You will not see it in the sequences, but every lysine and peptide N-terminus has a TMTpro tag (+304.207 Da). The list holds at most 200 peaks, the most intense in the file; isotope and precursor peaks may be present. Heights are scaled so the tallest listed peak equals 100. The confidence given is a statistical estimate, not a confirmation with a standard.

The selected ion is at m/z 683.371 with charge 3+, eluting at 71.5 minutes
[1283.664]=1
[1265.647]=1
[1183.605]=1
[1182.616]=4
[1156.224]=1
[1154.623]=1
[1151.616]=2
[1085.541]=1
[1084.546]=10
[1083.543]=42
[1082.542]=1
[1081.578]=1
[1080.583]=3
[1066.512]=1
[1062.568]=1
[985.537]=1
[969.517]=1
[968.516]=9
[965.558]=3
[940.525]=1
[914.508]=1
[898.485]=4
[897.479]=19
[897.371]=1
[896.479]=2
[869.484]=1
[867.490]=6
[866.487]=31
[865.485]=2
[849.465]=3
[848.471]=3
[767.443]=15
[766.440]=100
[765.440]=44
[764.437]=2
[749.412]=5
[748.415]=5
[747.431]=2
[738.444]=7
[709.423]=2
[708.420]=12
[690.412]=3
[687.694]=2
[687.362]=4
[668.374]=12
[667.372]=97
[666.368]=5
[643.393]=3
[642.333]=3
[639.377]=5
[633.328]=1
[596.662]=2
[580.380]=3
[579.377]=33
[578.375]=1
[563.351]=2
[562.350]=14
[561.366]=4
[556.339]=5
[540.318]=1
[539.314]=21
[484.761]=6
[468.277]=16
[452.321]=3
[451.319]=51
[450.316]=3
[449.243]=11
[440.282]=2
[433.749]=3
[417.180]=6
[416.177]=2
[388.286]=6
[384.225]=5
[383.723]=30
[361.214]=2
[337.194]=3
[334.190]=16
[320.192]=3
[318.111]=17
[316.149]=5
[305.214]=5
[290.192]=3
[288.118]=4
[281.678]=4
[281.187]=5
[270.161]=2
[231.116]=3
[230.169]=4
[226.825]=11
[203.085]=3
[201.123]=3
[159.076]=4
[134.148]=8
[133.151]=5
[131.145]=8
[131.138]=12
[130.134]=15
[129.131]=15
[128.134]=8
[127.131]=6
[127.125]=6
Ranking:
  YAQVMADVTGEQK: 0.99
Calculated monoisotopic mass: 2047.0905 Da; Cleavages seen: 12 of 12; From protein: Citrate synthase (cit, Q6MK98); Protein's organism: Bdellovibrio bacteriovorus; Neutral mass: 2047.091 Da; Order not fixed by the main ion series: none
Fragment assignments: 451.319 y1 | 579.377 y2 | 290.192 y2 2+ | 708.420 y3 | 765.440 y4 | 866.487 y5 | 433.749 y5 2+ | 965.558 y6 | 1080.583 y7 | 1151.616 y8 | 468.277 b1 | 539.314 b2 | 667.372 b3 | 766.440 b4 | 897.479 b5 | 968.516 b6 | 1083.543 b7 | 1182.616 b8 | 1283.664 b9 | 561.366 y2-H2O | 562.350 y2-NH3 | 281.678 y2-NH3 2+ | 690.412 y3-H2O | 747.431 y4-H2O | 748.415 y4-NH3 | 848.471 y5-H2O | 1062.568 y7-H2O | 749.412 b4-NH3 | 1066.512 b7-NH3 | 1265.647 b9-H2O | 440.282 a1 | 639.377 a3 | 738.444 a4 | 869.484 a5 | 940.525 a6 | 1154.623 a8 | 159.076 internal TG | 201.123 internal VT | 203.085 internal MA | 231.116 internal VM | 288.118 internal TGE | 316.149 internal DVT | 318.111 internal MAD | 416.177 internal TGEQ | 417.180 internal VMAD | 305.214 cleaved tag | 127.125 reporter | 127.131 reporter | 128.134 reporter | 129.131 reporter | 130.134 reporter | 131.138 reporter | 131.145 reporter | 133.151 reporter | 134.148 reporter | 452.321 y1 isotope | 540.318 b2 isotope | 563.351 y2-NH3 isotope | 580.380 y2 isotope | 668.374 b3 isotope | 709.423 y3 isotope | 767.443 b4 isotope | 867.490 y5 isotope | 898.485 b5 isotope | 969.517 b6 isotope | 1081.578 y7 isotope | 1084.546 b7 isotope | 1085.541 b7 2nd isotope

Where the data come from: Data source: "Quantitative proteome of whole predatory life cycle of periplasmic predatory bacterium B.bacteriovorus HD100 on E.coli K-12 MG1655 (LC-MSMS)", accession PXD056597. Taxon: Bdellovibrio bacteriovorus HD100. Sample details: strain: HD100 and K-12 MG1655; material: cell pellet; genotype: wild type; medium: Ca/HEPES buffer. Protein digestion was performed with trypsin. Spectrometer: Orbitrap Fusion Lumos.